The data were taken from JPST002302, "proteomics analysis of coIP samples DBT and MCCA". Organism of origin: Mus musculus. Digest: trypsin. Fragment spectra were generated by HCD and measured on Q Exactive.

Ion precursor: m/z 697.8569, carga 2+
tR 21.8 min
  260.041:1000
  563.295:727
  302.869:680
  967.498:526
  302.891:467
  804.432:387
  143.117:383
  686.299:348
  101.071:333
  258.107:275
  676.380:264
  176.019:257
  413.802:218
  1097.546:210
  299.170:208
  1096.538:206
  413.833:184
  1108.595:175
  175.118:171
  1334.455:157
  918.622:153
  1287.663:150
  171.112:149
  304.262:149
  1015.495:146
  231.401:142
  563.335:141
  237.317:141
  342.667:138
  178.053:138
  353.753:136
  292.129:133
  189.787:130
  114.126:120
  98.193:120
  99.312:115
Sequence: GLQEYQLPYQR - confident, 99%
Elemental formula: C63H95N17O19
Monoisotopic mass: 1393.6990 Da
Precursor error: +0.2 ppm
Matched intensity: 38%
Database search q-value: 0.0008
Neutral mass: 1393.699 Da
Stretches of unproven order: G1-L2, P8-Q10
What each peak is:
imm Q: 101.07
a2: 143.12
b2: 171.11
y1: 175.12
b3: 299.17
y4: 563.30
y5: 676.38
y6: 804.43
y7: 967.50
y8: 1096.54
y8 isotope: 1097.55